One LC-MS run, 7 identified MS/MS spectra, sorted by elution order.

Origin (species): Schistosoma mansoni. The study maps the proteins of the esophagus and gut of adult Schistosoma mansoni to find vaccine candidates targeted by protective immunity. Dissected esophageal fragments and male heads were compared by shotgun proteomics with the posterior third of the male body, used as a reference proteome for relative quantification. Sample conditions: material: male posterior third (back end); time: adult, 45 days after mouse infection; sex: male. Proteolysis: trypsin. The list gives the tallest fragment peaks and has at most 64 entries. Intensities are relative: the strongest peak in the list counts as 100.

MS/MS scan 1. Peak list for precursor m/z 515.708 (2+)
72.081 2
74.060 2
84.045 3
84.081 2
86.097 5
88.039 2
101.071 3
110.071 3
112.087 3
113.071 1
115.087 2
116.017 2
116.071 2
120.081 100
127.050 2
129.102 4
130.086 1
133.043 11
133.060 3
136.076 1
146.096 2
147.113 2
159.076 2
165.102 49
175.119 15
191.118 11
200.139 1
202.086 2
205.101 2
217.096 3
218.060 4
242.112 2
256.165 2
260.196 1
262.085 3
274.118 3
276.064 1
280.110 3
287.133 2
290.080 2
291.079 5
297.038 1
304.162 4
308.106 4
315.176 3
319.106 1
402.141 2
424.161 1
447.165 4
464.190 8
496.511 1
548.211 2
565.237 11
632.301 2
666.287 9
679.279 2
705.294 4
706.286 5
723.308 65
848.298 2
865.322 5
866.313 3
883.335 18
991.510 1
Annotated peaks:
- 175.12: y1 +R
- 304.16: y2 +E
- 464.19: y3 +C[+57.0215]
- 565.24: y4 +T
- 666.29: y5 +T
- 723.31: y6 +G
- 883.34: y7 +C[+57.0215]
- 308.11: b2 +FC[+57.0215]
- 287.13: y2-NH3
- 447.17: y3-NH3
- 548.21: y4-NH3
- 274.12: y4-H2O++
- 705.29: y6-H2O
- 706.29: y6-NH3
- 865.32: y7-H2O
- 866.31: y7-NH3
- 280.11: a2
- 159.08: int(GT)
- 218.06: int(C[+57.0215]G)
- 262.09: int(TC[+57.0215])
- 290.08: int(C[+57.0215]E)
- 319.11: int(C[+57.0215]GT)
- 74.06: immonium T
- 84.05: immonium E-H2O
- 112.09: immonium R-NH3
- 120.08: immonium F
- 133.04: immonium C(cam)
Leading candidate: FC[+57.0215]GTTC[+57.0215]ER 99%

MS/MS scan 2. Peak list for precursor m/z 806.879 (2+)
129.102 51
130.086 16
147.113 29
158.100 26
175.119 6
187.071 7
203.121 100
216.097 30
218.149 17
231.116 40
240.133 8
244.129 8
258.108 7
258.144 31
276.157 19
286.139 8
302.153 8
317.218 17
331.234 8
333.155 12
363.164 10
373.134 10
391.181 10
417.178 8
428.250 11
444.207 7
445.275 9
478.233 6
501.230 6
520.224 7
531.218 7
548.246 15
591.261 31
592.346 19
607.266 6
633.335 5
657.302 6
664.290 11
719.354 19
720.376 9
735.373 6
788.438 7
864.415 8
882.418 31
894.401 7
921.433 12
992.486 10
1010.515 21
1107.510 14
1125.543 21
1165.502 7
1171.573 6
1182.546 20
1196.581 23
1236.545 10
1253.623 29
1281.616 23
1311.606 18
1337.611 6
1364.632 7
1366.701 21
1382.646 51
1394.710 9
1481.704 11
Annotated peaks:
- 147.11: y1 +K
- 276.16: y2 +E
- 391.18: y3 +D
- 520.22: y4 +E
- 591.26: y5 +A
- 719.35: y6 +K
- 882.42: y7 +Y
- 1010.52: y8 +K
- 1125.54: y9 +D
- 1196.58: y10 +A
- 1311.61: y11 +D
- 1382.65: y12 +A
- 1481.70: y13 +V
- 231.12: b2 +MV
- 302.15: b3 +A
- 417.18: b4 +D
- 894.40: b8
- 1337.61: b12
- 129.10: y1-H2O
- 130.09: y1-NH3
- 258.14: y2-H2O
- 864.42: y7-H2O
- 1364.63: y12-H2O
- 203.12: a2
- 187.07: int(AD)
- 244.13: int(DK)
- 258.11: int(ADA)
- 286.14: int(VAD)
- 373.13: int(ADAD)
- 444.21: int(KAED)
- 478.23: int(ADKY)
Leading candidate: MVADADKYKAEDEK 99%

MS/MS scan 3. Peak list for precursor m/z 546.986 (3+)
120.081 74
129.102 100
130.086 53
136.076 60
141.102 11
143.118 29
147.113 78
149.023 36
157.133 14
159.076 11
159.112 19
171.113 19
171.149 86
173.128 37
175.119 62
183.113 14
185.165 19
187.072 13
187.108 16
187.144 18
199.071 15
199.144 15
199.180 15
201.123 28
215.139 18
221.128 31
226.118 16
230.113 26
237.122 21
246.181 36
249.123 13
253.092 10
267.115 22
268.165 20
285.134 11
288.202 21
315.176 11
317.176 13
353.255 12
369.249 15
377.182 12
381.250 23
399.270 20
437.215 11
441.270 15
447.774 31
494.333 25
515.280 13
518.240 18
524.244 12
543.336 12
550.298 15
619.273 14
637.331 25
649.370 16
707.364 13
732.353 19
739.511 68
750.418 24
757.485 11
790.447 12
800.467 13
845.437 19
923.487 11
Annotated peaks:
- 147.11: y1 +K
- 246.18: y2 +V
- 739.51: y7
- 199.14: b2 +VV
- 129.10: y1-H2O
- 130.09: y1-NH3
- 171.15: a2
- 268.17: int(PGL)
- 381.25: int(PGLL)
- 494.33: int(PGLLL)
Leading candidate: VVDTENNKPGLLLVK 90%
Likely interfering peptide: SLHDALLVVK (2+), giving b2 201.12, b5 524.24, b6 637.33, b7 750.42, y7 757.49

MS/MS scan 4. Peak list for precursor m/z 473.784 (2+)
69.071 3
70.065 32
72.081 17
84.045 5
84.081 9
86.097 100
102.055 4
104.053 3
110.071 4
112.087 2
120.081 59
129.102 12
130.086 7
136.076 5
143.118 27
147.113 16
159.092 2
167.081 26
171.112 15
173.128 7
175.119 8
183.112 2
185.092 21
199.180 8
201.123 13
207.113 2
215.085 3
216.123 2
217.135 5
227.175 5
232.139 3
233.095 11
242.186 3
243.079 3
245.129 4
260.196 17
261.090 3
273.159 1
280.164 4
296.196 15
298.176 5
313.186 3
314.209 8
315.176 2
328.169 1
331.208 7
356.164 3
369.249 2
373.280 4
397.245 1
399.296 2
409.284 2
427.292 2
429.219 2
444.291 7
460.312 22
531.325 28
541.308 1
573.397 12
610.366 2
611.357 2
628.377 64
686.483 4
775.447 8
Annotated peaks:
- 147.11: y1 +K
- 260.20: y2 +L
- 373.28: y3 +L
- 460.31: y4 +S
- 573.40: y5 +I
- 686.48: y6 +I
- 261.09: b2 +EM
- 129.10: y1-H2O
- 130.09: y1-NH3
- 242.19: y2-H2O
- 243.08: b2-H2O
- 356.16: b3-H2O
- 102.06: a1
- 233.10: a2
- 296.20: int(IIS-H2O)
- 314.21: int(IIS)
- 427.29: int(IISL)
- 84.05: immonium E-H2O
- 84.08: immonium K-NH3
- 86.10: immonium L/I
- 104.05: immonium M
Leading candidate: EMIISLLK 99%

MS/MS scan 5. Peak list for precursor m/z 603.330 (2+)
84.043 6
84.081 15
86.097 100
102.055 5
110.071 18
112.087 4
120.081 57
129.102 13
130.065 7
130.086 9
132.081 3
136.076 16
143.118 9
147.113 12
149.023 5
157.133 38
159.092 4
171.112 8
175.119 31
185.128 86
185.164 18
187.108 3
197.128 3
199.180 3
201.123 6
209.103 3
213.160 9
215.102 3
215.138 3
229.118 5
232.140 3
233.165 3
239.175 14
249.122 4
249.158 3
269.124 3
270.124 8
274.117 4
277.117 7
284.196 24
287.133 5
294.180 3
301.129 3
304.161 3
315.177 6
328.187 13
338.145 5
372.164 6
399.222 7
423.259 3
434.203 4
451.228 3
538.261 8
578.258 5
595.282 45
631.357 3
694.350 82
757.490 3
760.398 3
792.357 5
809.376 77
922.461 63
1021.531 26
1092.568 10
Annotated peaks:
- 175.12: y1 +R
- 304.16: y2 +E
- 451.23: y3 +F
- 538.26: y4 +S
- 595.28: y5 +G
- 694.35: y6 +V
- 809.38: y7 +D
- 922.46: y8 +L
- 1021.53: y9 +V
- 1092.57: y10 +A
- 185.13: b2 +LA
- 284.20: b3 +V
- 287.13: y2-NH3
- 434.20: y3-NH3
- 578.26: y5-NH3
- 792.36: y7-NH3
- 157.13: a2
- 143.12: int(AV-CO)
- 171.11: int(AV)
- 185.16: int(VL-CO)
- 187.11: int(DV-CO)
- 201.12: int(LD-CO)
- 213.16: int(VL)
- 215.10: int(DV)
- 229.12: int(LD)
- 249.12: int(FE-CO)
- 277.12: int(FE)
- 328.19: int(VLD)
- 399.22: int(AVLD)
- 84.04: immonium E-H2O
- 86.10: immonium L/I
- 102.06: immonium E
- 112.09: immonium R-NH3
- 120.08: immonium F
Leading candidate: LAVLDVGSFER 99%

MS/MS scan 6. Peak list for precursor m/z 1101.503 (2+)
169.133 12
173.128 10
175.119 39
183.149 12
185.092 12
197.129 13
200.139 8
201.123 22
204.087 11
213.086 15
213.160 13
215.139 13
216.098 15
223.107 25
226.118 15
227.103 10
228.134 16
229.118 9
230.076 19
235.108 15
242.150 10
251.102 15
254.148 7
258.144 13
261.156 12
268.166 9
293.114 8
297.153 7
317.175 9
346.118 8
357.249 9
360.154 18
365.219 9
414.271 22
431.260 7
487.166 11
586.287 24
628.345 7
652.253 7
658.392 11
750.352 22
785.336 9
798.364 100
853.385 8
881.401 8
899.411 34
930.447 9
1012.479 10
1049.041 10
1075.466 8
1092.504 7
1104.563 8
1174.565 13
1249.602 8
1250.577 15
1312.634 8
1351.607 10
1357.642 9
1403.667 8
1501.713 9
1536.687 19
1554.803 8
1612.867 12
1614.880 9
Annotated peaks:
- 586.29: y4
- 798.36: y6 +PD
- 899.41: y7 +T
- 1536.69: y12
- 251.10: b2 +SY
- 258.14: y2-H2O
- 881.40: y7-H2O
- 223.11: a2
- 360.15: int(PDF)
Leading candidate: SYSTNITMEYLTPDFYEK 90%

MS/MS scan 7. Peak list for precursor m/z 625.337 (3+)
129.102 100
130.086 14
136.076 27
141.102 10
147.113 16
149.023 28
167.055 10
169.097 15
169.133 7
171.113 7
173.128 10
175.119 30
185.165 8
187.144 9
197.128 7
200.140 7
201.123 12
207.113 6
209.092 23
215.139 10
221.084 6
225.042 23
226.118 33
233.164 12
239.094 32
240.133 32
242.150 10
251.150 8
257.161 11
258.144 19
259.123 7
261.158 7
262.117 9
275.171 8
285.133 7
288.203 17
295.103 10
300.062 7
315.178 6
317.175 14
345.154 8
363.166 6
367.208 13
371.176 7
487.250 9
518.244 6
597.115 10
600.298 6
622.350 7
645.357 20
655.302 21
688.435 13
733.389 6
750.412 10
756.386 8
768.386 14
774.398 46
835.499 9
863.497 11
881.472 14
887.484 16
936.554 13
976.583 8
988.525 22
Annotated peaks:
- 147.11: y1 +K
- 275.17: y2 +Q
- 622.35: y5 +SFL
- 750.41: y6 +Q
- 863.50: y7 +I
- 976.58: y8 +L
- 129.10: y1-H2O
- 130.09: y1-NH3
- 257.16: y2-H2O
- 258.14: y2-NH3
- 733.39: y6-NH3
- 226.12: b2-H2O
Leading candidate: DKPAAMFHLIQSFLQK 90%